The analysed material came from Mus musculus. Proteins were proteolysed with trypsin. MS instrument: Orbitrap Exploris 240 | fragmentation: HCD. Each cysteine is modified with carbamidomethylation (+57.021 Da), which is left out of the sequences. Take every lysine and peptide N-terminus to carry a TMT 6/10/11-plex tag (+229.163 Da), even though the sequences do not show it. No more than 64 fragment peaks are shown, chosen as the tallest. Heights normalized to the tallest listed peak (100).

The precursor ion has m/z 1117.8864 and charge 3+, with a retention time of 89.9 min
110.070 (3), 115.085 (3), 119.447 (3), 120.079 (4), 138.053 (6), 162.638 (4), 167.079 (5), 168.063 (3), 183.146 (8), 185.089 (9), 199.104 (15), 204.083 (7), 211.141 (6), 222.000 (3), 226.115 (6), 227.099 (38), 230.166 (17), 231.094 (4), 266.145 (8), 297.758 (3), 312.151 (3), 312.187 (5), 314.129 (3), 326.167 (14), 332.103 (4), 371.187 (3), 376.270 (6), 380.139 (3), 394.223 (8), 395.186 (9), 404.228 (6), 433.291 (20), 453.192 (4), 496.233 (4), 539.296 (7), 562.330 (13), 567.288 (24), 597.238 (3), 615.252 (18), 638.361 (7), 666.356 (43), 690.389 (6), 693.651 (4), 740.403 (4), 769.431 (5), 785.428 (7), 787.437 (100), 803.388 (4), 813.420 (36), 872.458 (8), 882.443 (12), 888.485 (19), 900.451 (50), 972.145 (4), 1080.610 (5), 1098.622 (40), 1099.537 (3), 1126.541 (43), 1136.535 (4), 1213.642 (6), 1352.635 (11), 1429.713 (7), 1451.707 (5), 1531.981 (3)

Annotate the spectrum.
376.270 (y1 +K); 433.291 (y2 +G); 562.330 (y3 +E); 690.389 (y4 +Q); 787.437 (y5 +P); 394.223 (y5 2+); 888.485 (y6 +T); 1098.622 (y8 +PL); 1213.642 (y9 +D); 1429.713 (y11 +SE); 404.228 (b2 +SS); 567.288 (b3 +Y); 666.356 (b4 +V); 813.420 (b5 +F); 900.451 (b6 +S); 1126.541 (b8 +PE); 1352.635 (b10 +PE); 1451.707 (b11 +V); 769.431 (y5-H2O); 1080.610 (y8-H2O); 882.443 (b6-H2O); 539.296 (a3); 638.361 (a4); 785.428 (a5); 872.458 (a6); 167.079 (int(SP-H2O)); 183.146 (int(PL-CO)); 185.089 (int(SP)); 199.104 (int(TP)); 211.141 (int(PL)); 226.115 (int(PQ)); 227.099 (int(PE)); 312.187 (int(PLT)); 314.129 (int(SPE)); 326.167 (int(PEV)); 332.103 (int(SED)); 371.187 (int(PSVS)); 453.192 (int(PEPE)); 615.252 (int(PSVSED)); 120.079 (F immonium); 230.166 (cleaved tag)

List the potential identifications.
SSYVFSPEPEVSTPSVSEDPLTPQEGK (firm, 99%)

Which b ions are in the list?
b2, b3, b4, b5, b6, b8, b10 and b11.

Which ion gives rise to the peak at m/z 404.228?
The annotation at m/z 404.228 is b2, which stands for the first 2 residues (SS), charge 1+.